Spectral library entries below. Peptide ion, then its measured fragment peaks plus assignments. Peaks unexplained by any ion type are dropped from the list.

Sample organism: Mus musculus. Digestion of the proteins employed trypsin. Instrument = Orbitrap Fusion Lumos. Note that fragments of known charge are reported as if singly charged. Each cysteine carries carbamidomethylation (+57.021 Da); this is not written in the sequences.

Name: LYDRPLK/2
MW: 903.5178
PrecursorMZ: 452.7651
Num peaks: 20
129.102 171 y1-H2O
130.086 88 y1-NH3
136.075 338 Imm-Y
147.112 152 y1
249.160 400 a2
277.153 46 b2
357.250 44 y3
435.197 36 int(YDR)
513.349 125 y4
548.285 59 b4
610.367 54 y5-H2O
611.357 50 y5-NH3
628.378 705 y5
645.338 30 b5
730.423 152 a6
758.421 120 b6
773.427 45 y6-H2O
774.414 55 y6-NH3
791.440 999 y6
904.523 447 parent
Assignment confidence: very high, 99%

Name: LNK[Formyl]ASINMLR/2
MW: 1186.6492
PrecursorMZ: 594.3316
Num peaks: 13
175.118 151 y1
200.139 96 a2
211.106 105 b2-NH3
228.133 290 b2
271.139 168 int(NK[Formyl])
367.197 87 b3-NH3
384.224 345 b3
533.286 240 y4
646.370 191 y5
733.402 941 y6
804.438 999 y7
960.527 725 y8
1074.570 195 y9
Assignment confidence: high, 90%

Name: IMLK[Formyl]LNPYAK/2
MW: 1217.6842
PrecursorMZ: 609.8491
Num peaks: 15
136.075 74 Imm-Y
147.113 86 y1
217.137 686 a2
245.131 364 b2
358.214 68 b3
401.222 62 int(MLK[Formyl])
478.268 355 y4
487.789 130 y8^2+
514.306 68 b4
553.310 109 y9^2+
592.309 205 y5
705.391 399 y6
861.481 490 y7
974.563 999 y8
1105.604 218 y9
Assignment confidence: high, 90%